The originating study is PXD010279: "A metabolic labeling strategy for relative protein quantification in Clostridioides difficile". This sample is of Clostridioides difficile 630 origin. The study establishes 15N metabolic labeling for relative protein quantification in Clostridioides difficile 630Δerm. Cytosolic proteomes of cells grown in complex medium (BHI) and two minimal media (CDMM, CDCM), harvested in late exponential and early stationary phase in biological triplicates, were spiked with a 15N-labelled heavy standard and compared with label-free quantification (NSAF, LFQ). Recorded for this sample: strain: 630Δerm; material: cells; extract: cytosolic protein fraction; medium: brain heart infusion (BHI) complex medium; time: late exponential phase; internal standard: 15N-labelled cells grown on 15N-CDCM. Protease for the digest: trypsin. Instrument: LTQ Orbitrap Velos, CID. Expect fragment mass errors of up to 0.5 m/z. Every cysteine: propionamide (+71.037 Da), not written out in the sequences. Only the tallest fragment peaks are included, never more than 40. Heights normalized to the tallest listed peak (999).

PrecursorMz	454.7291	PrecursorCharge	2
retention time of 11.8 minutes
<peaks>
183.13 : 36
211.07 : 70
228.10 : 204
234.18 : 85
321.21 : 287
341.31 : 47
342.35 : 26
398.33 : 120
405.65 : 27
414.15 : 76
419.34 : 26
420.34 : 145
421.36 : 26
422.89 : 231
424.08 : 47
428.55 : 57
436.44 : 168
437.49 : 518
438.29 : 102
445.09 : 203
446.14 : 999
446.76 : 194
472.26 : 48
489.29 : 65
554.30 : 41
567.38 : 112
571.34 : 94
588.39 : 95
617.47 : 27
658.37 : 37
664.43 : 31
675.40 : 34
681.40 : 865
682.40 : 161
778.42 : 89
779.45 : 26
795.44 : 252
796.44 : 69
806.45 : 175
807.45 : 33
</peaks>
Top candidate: LNNM[Oxidation]VSSK (very high, 99%)
Mods: oxidation on M4
Formula: C36H65N11O14S
Calculated mass: 907.4433 Da
Share of listed intensity explained: 65%
Backbone bonds with an ion: 6 of 7
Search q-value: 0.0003
Source protein: Aconitate hydratase (Citrate hydro-lyase) (acnB, Q18A28)
Position in protein: 165-172
Stretches of unproven order: S7-K8
Fragment matches:
228.10,b(2)
234.18,y(2)
321.21,y(3)
341.31,y(6)(2+)
398.33,y(7)(2+)
420.34,y(4)
421.36,y(4) isotope
446.14,p-H2O(2+)
472.26,b(4)-NH3
489.29,b(4)
567.38,y(5)
571.34,b(5)-NH3
588.39,b(5)
658.37,b(6)-NH3
664.43,y(6)-NH3
675.40,b(6)
681.40,y(6)
682.40,y(6) isotope
778.42,y(7)-NH3
779.45,y(7)-NH3 isotope
795.44,y(7)
796.44,y(7) isotope